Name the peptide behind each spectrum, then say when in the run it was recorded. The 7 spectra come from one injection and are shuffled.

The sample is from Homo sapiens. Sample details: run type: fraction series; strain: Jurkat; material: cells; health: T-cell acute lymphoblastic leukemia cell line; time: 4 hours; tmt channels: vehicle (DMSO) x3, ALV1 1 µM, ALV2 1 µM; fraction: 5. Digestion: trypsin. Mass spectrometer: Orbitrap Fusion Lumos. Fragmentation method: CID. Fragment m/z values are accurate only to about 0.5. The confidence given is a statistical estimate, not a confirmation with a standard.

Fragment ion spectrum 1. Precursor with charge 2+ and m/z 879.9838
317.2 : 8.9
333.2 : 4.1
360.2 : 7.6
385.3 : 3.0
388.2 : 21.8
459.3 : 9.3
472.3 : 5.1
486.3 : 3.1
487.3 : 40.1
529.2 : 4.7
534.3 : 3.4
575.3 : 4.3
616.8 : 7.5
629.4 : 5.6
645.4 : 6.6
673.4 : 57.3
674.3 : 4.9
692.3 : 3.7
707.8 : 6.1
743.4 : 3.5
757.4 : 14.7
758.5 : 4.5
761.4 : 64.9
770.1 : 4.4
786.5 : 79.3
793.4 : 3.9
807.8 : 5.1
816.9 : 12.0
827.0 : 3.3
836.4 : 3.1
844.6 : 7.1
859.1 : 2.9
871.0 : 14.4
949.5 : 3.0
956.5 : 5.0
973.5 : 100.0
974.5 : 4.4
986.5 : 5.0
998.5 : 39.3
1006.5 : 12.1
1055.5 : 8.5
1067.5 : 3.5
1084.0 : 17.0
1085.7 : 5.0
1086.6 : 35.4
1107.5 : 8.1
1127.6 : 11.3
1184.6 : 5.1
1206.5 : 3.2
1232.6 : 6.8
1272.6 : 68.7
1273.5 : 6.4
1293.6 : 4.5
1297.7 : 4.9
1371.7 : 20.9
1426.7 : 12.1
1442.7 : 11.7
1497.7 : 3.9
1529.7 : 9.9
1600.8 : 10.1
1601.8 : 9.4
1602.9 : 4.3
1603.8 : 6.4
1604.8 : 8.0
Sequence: [+229.1629]-SAVWLPDSVLEASR [firm]
Peak identities:
y(9)	973.5
b(5)	786.5
y(11)	1272.6
y(7)	761.4
b(4)	673.4
b(3)	487.3
b(7)	998.5
y(10)	1086.6
b(2)	388.2
y(12)	1371.7
precursor-H2O(2+)	871.0
b(11)	1426.7
y(13)	1442.7
a(3)	459.3
b(1)	317.2
a(2)	360.2
a(4)	645.4
y(11)+i	1273.5
b(9)	1184.6
b(8)	1085.7
y(9)-NH3	956.5
b(10)	1297.7
y(9)+i	974.5
y(5)	575.3
y(3)	333.2
b(12)	1497.7
b(8)-H2O	1067.5
y(7)-H2O	743.4
Recorded at 162.3 min

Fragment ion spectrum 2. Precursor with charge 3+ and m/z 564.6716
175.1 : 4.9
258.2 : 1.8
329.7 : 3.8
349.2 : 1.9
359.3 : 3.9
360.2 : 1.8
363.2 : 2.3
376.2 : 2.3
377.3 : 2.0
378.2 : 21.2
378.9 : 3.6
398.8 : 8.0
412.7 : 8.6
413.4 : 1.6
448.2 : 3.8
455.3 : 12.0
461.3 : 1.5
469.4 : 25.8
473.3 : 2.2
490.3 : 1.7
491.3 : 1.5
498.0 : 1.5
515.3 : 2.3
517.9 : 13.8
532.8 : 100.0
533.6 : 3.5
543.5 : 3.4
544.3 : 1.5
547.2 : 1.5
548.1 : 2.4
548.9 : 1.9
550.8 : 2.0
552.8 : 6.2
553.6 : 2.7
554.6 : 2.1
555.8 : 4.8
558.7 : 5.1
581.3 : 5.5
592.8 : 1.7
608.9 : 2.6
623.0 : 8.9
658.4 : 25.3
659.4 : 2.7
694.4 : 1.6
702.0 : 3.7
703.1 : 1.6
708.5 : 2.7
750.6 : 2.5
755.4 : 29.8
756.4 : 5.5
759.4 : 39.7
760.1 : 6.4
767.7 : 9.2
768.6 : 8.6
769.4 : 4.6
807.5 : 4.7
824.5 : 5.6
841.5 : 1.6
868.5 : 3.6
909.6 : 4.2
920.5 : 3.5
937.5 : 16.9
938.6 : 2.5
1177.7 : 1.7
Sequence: [+229.1629]-ERPLVIPPIASDR [firm]
Peak identities:
b(12)(2+)	759.4
y(7)	755.4
b(6)(2+)	469.4
y(6) or b(10)(2+)	658.4
y(7)(2+)	378.2
b(6)	937.5
b(7)(2+)	517.9
b(9)(2+)	623.0
b(5)(2+)	412.7
b(5)	824.5
y(7)+i	756.4
y(1)	175.1
b(5)-NH3	807.5
y(6)(2+)	329.7
y(4)	448.2
b(11)(2+)	702.0
y(8)	868.5
b(6)-NH3	920.5
b(4)-NH3	708.5
b(6)+i	938.6
b(4)(2+)	363.2
b(2)	515.3
y(11)	1177.7
Recorded at 79.0 min

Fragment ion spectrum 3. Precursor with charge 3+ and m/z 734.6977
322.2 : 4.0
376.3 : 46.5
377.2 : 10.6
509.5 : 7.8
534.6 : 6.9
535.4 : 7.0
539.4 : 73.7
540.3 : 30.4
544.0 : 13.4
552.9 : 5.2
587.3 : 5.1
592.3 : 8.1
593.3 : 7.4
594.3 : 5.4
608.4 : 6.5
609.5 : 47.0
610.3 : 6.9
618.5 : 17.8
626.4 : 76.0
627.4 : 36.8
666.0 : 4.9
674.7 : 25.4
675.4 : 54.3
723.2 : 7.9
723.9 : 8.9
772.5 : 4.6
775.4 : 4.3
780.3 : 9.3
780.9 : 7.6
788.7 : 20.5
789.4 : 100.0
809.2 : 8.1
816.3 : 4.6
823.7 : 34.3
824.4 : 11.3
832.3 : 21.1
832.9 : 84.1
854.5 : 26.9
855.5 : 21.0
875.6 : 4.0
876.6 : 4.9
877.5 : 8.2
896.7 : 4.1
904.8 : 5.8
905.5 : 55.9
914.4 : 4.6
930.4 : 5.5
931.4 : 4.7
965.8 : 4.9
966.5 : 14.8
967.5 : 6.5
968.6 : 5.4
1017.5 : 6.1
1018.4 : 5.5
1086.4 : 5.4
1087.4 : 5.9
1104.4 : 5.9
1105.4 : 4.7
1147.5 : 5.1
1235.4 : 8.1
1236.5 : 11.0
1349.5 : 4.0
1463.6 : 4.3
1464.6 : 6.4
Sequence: [+229.1629]-NDQDNNSSMIDISYK[+229.1629] [firm]
Peak identities:
y(3)	626.4
y(2)	539.4
b(9)-H2O(2+)	609.5
y(1)	376.3
y(3)+i	627.4
b(13)-H2O(2+)	823.7
y(2)+i	540.3
y(5)	854.5
b(10)(2+)	674.7
b(13)(2+)	832.3
b(12)(2+)	788.7
b(9)(2+)	618.5
b(8)-H2O(2+)	544.0
y(1)+i	377.2
b(12)-H2O(2+) or b(12)-NH3(2+)	780.3
b(9)	1235.4
b(7)(2+)	509.5
y(3)-H2O	608.4
b(7)	1017.5
b(8)-NH3	1087.4
b(8)	1104.4
b(6)	930.4
b(8)-H2O	1086.4
b(8)(2+)	552.9
b(3)	587.3
b(8)+i	1105.4
b(5)	816.3
b(11)	1463.6
Recorded at 84.7 min

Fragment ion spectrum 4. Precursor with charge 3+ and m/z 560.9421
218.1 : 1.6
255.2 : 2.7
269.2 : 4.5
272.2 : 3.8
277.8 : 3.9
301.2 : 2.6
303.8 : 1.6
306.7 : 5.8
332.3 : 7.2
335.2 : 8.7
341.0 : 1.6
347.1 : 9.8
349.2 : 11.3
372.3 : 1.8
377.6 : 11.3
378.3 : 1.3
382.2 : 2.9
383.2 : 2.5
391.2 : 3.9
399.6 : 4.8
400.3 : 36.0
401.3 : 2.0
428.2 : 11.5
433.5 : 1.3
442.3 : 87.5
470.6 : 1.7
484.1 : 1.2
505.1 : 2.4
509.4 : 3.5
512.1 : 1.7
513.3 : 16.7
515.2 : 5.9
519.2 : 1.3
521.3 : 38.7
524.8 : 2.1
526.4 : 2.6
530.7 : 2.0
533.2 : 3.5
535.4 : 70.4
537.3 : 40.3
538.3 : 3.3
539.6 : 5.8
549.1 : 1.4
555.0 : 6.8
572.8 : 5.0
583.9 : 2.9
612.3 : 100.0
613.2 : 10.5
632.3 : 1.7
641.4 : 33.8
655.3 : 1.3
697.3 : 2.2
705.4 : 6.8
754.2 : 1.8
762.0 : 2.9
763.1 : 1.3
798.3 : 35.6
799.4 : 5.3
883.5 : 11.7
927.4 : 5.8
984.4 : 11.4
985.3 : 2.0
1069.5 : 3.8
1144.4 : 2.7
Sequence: [+229.1629]-AVHC[+57.0215]GEWPDQPR [firm]
Peak identities:
y(5)	612.3
b(6)(2+)	442.3
b(7)(2+)	535.4
b(3)	537.3
b(2) or y(3)	400.3
y(6)	798.3
y(10)(2+) or b(9)(2+)	641.4
b(6)	883.5
y(10)(3+)	428.2
y(8)	984.4
b(5)(2+)	377.6
b(4)(2+)	349.2
y(5)+i	613.2
b(10)(2+)	705.4
y(4)	515.2
y(5)(2+)	306.7
y(7)	927.4
y(6)+i	799.4
y(9)(2+)	572.8
y(6)(2+)	399.6
b(3)(2+)	269.2
y(2)	272.2
b(7)	1069.5
a(3)	509.4
b(3)+i	538.3
b(8)(2+)	583.9
y(2)-NH3	255.2
y(9)	1144.4
b(1)	301.2
b(4)	697.3
y(8)+i	985.3
Recorded at 26.9 min

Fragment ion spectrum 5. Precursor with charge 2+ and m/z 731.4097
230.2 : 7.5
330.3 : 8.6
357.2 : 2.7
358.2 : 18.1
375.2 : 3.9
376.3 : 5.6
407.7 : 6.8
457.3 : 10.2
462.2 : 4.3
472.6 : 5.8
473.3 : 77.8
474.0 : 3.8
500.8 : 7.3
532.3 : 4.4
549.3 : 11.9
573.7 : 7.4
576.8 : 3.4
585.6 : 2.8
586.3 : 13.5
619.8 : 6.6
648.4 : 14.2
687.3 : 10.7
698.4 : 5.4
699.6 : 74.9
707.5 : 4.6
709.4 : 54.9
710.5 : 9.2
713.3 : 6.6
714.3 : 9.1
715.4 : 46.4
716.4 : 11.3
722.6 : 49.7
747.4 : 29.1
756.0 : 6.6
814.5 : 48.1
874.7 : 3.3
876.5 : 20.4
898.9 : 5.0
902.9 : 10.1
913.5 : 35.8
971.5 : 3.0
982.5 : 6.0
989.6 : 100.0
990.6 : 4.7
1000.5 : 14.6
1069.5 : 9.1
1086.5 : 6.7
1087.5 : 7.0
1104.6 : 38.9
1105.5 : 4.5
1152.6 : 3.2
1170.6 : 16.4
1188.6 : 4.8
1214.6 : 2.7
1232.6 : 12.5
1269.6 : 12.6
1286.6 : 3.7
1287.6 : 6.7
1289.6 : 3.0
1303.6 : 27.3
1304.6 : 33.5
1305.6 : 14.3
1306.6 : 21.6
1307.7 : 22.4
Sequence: [+229.1629]-QDLEVVSSTVR [firm]
Peak identities:
y(9)	989.6
b(2)	473.3
precursor-H2O(2+)	722.6
b(5)	814.5
b(4)	715.4
y(10)	1104.6
b(6)	913.5
y(7)	747.4
y(8)	876.5
b(1)	358.2
b(9)-H2O	1170.6
b(7)	1000.5
y(6)	648.4
b(3)	586.3
b(10)-H2O	1269.6
y(5)	549.3
b(4)+i	716.4
a(4)	687.3
b(8)-H2O	1069.5
a(1)	330.3
y(10)-H2O	1086.5
b(10)	1287.6
b(7)-H2O	982.5
b(4)-NH3	698.4
b(9)	1188.6
y(9)+i	990.6
y(10)+i	1105.5
y(5)-NH3	532.3
y(4)	462.2
y(3)	375.2
y(9)-H2O	971.5
y(3)-H2O	357.2
Recorded at 55.7 min

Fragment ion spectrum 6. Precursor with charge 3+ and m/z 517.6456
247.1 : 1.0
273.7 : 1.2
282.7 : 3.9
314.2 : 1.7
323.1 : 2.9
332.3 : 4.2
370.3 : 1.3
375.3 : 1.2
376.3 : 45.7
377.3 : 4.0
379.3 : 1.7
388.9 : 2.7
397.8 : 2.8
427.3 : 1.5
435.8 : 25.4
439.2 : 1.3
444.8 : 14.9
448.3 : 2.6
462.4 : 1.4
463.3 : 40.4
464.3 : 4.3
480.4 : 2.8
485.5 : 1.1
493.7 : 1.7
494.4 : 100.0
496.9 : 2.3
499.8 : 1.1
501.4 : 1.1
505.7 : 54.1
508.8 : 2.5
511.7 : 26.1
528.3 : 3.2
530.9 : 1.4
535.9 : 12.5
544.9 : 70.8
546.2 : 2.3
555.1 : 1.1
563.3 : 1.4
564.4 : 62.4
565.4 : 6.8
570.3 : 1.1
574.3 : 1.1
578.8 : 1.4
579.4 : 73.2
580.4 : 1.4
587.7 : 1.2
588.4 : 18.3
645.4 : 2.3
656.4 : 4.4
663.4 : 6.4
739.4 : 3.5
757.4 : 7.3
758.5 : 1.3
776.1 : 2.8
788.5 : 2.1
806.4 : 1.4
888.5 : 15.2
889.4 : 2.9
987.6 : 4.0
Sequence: [+229.1629]-VDLVTMVTSK[+229.1629] [firm]
Peak identities:
b(7)(2+)	494.4
b(9)-H2O(2+)	579.4
b(8)(2+)	544.9
y(3)	564.4
y(1)	376.3
y(2)	463.3
precursor-H2O(3+)	511.7
b(6)-H2O(2+)	435.8
b(9)(2+)	588.4
b(6)	888.5
b(6)(2+)	444.8
b(8)-H2O(2+)	535.9
b(5)	757.4
y(3)+i	565.4
y(4)	663.4
b(4)	656.4
y(2)+i	464.3
y(4)(2+)	332.3
y(1)+i	377.3
b(7)	987.6
y(3)(2+)	282.7
b(5)-H2O	739.4
b(6)+i	889.4
y(5)(2+)	397.8
y(5)-H2O(2+)	388.9
y(6)(2+)	448.3
y(4)-H2O	645.4
b(5)+i	758.5
Recorded at 157.9 min

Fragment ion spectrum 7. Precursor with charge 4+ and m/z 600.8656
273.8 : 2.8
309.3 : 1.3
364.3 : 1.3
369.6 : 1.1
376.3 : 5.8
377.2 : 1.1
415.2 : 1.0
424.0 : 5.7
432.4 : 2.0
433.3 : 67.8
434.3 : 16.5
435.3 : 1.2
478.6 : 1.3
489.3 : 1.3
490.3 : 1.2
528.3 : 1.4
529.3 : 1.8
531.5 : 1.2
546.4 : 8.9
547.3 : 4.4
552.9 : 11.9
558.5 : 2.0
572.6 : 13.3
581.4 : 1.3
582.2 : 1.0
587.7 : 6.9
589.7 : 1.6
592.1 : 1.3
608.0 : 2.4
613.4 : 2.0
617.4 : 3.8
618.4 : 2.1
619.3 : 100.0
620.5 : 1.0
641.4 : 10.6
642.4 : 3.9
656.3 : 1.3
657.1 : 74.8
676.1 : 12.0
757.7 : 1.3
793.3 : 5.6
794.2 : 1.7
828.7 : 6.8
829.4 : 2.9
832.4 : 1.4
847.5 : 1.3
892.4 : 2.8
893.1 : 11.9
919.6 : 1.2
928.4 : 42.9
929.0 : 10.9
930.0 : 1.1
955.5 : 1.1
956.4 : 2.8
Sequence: [+229.1629]-VAAGLPPILVHTDAAQALGK[+229.1629] [firm]
Peak identities:
y(2)	433.3
b(17)(2+)	928.4
y(2)+i	434.3
b(5)	641.4
y(3)	546.4
b(15)(2+)	828.7
y(1)	376.3
b(5)+i	642.4
y(4)	617.4
b(16)(2+)	892.4
y(3)(2+)	273.8
y(1)+i	377.2
Recorded at 175.7 min